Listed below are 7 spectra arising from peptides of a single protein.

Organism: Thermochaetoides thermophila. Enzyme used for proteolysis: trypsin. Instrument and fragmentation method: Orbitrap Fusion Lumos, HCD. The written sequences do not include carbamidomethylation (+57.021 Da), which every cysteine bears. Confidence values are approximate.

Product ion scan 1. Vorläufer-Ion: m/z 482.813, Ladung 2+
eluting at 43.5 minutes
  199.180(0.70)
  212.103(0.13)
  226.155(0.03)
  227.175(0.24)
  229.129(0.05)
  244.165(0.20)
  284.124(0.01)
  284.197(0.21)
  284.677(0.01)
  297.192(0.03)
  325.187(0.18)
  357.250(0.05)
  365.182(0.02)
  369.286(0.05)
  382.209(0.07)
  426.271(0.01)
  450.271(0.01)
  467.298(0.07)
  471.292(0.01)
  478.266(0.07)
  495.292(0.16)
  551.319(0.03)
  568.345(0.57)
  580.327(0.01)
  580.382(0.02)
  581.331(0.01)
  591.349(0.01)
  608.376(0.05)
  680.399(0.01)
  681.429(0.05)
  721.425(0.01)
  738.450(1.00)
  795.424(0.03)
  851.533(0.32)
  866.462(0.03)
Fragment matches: 244.165 [y2 +PK], 357.250 [y3 +L], 471.292 [y4 +N], 568.345 [y5 +P], 284.677 [y5^2], 681.429 [y6 +L], 738.450 [y7 +G], 851.533 [y8 +L], 426.271 [y8^2], 227.175 [b2 +IL], 284.197 [b3 +G], 608.376 [b6 +LPN], 226.155 [y2-H2O], 551.319 [y5-NH3], 721.425 [y7-NH3], 591.349 [b6-NH3], 199.180 [a2], 580.382 [a6], 212.103 [internal PN], 325.187 [internal LPN], 382.209 [internal GLPN]
Hits:
1. ILGLPNLPK - 0.99

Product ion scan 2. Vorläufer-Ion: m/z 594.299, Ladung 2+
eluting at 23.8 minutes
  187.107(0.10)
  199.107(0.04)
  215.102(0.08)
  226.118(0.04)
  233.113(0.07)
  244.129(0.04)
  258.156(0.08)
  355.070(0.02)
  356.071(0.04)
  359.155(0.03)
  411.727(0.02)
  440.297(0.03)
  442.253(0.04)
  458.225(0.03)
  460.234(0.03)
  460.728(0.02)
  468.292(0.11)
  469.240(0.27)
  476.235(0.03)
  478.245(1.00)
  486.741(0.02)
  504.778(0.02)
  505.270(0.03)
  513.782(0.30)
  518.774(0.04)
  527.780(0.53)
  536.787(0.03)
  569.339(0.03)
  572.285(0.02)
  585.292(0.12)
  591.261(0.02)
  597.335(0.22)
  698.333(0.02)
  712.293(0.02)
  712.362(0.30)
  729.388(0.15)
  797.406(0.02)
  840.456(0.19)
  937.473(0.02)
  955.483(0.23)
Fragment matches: 233.113 [y2 +VD], 476.235 [y4 +KD], 591.261 [y5 +D], 258.156 [b2 +RT], 468.292 [b4 +PL], 597.335 [b5 +E], 712.362 [b6 +D], 840.456 [b7 +K], 955.483 [b8 +D], 478.245 [b8^2], 527.780 [b9^2 +V], 215.102 [y2-H2O], 458.225 [y4-H2O], 411.727 [b7-H2O^2], 937.473 [b8-H2O], 469.240 [b8-H2O^2], 518.774 [b9-H2O^2], 440.297 [a4], 569.339 [a5], 585.292 [precursor-H2O^2], 199.107 [internal TP], 244.129 [internal DK], 359.155 [internal DKD], 698.333 [internal PLEDKD]
Hits:
1. RTPLEDKDVD - 0.99

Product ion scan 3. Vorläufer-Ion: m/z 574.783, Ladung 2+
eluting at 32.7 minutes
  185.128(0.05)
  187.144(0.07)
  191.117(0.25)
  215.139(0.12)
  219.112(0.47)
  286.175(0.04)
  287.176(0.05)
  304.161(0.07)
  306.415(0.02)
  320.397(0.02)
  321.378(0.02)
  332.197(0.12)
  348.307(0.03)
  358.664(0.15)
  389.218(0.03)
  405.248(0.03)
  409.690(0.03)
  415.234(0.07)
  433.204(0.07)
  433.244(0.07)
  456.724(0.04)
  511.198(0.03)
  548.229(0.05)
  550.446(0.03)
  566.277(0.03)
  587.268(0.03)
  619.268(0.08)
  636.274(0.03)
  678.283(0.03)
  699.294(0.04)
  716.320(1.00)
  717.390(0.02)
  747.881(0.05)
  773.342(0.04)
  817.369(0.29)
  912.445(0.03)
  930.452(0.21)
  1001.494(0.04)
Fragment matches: 304.161 [y2 +ER], 433.204 [y3 +E], 548.229 [y4 +D], 619.268 [y5 +A], 716.320 [y6 +P], 358.664 [y6^2], 817.369 [y7 +T], 930.452 [y8 +L], 1001.494 [y9 +A], 219.112 [b2 +FA], 332.197 [b3 +L], 433.244 [b4 +T], 699.294 [y6-NH3], 912.445 [y8-H2O], 456.724 [y8-H2O^2], 415.234 [b4-H2O], 191.117 [a2], 405.248 [a4], 185.128 [internal AL], 187.144 [internal LT-CO], 215.139 [internal LT], 286.175 [internal ALT]
Hits:
1. FALTPADEER - 0.99

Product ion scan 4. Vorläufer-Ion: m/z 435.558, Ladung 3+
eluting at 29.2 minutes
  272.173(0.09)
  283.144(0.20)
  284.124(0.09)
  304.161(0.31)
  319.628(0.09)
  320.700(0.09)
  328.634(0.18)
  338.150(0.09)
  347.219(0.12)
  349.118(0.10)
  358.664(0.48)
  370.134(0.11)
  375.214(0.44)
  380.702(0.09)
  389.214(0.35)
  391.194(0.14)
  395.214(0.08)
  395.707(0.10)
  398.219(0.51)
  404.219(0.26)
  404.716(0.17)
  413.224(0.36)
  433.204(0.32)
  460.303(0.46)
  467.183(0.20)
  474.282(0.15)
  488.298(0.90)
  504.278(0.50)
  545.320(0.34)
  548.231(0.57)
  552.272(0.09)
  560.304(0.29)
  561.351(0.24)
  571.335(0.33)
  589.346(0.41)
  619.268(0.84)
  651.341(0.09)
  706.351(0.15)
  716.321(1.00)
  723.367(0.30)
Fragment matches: 304.161 [y2 +ER], 433.204 [y3 +E], 548.231 [y4 +D], 619.268 [y5 +A], 716.321 [y6 +P], 358.664 [y6^2], 375.214 [b3 +RFA], 488.298 [b4 +L], 589.346 [b5 +T], 571.335 [b5-H2O], 347.219 [a3], 460.303 [a4], 561.351 [a5], 284.124 [internal PAD]
Hits:
1. RFALTPADEER - 0.99

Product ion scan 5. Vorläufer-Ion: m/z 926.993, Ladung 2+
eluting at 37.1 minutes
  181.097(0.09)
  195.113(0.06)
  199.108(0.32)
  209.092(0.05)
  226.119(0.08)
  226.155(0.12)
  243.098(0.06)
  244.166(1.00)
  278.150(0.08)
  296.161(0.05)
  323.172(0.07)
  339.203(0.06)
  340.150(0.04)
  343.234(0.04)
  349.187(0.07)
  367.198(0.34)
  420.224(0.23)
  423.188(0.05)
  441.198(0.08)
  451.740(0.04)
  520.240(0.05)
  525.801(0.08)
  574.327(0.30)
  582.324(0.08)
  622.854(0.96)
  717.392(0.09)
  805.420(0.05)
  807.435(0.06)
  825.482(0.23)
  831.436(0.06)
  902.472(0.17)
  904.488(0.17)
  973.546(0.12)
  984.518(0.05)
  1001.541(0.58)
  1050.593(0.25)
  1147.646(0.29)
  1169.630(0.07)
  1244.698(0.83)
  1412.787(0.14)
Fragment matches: 244.166 [y2 +PK], 343.234 [y3 +V], 825.482 [y8], 1050.593 [y10 +PQ], 525.801 [y10^2], 1147.646 [y11 +P], 574.327 [y11^2], 1244.698 [y12 +P], 622.854 [y12^2], 1412.787 [y14 +PA], 243.098 [b2 +(+42.01)-AE], 340.150 [b3 +P], 441.198 [b4 +T], 226.155 [y2-H2O], 423.188 [b4-H2O], 520.240 [b5-H2O], 181.097 [internal PT-H2O], 195.113 [internal PP], 199.108 [internal PT], 226.119 [internal PQ], 278.150 [internal PTP-H2O], 296.161 [internal PTP], 323.172 [internal PPQ], 367.198 [internal PTPA], 420.224 [internal PPPQ], 582.324 [internal PTVNAV]
Hits:
1. (+42.01)-AEPTPAPPPQPTVNAVPK - 0.99

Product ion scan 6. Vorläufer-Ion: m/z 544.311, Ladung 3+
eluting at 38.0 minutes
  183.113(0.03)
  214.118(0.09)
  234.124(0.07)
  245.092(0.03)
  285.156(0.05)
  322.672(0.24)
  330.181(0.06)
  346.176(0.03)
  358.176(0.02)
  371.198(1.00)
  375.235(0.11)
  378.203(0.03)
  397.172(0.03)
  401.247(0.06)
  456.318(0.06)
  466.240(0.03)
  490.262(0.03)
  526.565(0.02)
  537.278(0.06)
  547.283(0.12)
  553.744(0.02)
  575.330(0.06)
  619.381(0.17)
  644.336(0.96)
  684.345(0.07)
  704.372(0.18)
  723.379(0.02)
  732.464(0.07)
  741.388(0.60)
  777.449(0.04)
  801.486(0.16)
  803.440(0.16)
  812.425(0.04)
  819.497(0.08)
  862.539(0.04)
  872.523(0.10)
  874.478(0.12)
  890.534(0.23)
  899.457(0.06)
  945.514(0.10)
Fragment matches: 375.235 [y3 +SLR], 490.262 [y4 +D], 547.283 [y5 +G], 644.336 [y6 +P], 322.672 [y6^2], 741.388 [y7 +P], 371.198 [y7^2], 812.425 [y8 +A], 899.457 [y9 +S], 456.318 [b4], 619.381 [b5 +Y], 732.464 [b6 +L], 819.497 [b7 +S], 890.534 [b8 +A], 723.379 [y7-H2O], 801.486 [b7-H2O], 401.247 [b7-H2O^2], 872.523 [b8-H2O], 862.539 [a8], 378.203 [internal TIY]
Hits:
1. KLTIYLSAPPGDSLR - 0.99

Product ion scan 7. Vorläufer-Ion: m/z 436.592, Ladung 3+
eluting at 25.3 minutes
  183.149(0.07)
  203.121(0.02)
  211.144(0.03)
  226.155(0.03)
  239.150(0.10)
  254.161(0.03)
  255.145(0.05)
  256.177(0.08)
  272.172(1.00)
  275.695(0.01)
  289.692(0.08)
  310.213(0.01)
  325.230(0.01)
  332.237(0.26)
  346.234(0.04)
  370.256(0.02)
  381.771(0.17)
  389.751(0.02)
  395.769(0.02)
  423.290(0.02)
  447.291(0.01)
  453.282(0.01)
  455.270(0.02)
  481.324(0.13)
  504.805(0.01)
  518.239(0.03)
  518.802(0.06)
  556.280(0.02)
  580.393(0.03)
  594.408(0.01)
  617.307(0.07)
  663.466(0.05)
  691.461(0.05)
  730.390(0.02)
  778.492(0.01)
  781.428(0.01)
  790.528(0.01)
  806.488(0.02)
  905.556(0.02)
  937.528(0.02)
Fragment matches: 272.172 [y2 +PR], 518.239 [y4 +MD], 617.307 [y5 +V], 730.390 [y6 +I], 256.177 [b2 +VR], 481.324 [b4 +PK], 289.692 [b5^2 +P], 691.461 [b6 +I], 346.234 [b6^2], 790.528 [b7 +V], 395.769 [b7^2], 518.802 [b9^2 +MD], 254.161 [y2-H2O], 255.145 [y2-NH3], 937.528 [y8-H2O], 239.150 [b2-NH3], 663.466 [a6], 183.149 [internal PI-CO], 211.144 [internal PI], 226.155 [internal PK], 310.213 [internal PIV], 556.280 [internal PIVMD]
Hits:
1. VRPKPIVMDPR - 0.99

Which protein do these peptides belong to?
Mitochondrial import inner membrane translocase subunit TIM54 (CTHT_0034980, G0S6N2, Chaetomium thermophilum).

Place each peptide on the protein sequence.
AEPTPAPPPQPTVNAVPK (2-19), ILGLPNLPK (29-37), KLTIYLSAPPGDSLR (96-110), VRPKPIVMDPR (330-340), RFALTPADEER (347-357), FALTPADEER (348-357), RTPLEDKDVD (393-402).

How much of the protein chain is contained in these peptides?
Coverage 18% (74/402 residues).